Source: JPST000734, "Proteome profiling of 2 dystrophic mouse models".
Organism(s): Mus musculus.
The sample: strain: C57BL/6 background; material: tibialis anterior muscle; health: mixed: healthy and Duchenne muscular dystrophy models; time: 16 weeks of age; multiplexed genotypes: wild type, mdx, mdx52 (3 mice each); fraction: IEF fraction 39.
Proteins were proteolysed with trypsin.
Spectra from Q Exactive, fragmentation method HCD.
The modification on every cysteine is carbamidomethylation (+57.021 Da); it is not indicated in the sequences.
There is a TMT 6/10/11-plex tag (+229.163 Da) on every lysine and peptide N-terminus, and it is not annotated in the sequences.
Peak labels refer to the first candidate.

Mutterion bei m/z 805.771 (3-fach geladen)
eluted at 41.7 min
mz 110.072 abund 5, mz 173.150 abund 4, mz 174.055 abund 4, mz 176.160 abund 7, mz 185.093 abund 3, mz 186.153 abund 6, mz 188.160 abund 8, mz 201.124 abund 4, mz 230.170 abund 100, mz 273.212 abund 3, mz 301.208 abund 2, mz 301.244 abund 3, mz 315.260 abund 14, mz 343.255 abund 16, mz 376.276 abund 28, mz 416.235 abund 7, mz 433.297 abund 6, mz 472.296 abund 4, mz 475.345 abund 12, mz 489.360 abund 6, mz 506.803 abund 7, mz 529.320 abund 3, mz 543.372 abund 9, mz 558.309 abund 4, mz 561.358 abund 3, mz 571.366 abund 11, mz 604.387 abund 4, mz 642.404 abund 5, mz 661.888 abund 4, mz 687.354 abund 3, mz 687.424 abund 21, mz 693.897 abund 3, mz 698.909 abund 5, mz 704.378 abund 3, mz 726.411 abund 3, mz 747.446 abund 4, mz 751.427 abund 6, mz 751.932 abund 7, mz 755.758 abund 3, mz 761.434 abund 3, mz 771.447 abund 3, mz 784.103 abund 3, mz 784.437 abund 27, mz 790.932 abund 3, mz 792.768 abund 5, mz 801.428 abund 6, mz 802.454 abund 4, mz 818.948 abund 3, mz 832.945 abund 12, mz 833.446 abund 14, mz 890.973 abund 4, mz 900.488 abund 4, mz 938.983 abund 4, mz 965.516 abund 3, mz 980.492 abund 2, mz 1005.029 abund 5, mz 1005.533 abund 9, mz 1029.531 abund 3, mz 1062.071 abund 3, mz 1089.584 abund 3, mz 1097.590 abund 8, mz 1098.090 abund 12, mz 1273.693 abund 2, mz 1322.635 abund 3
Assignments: none
Assignment: no peptide assigned
Precursor neutral mass: 2414.291 Da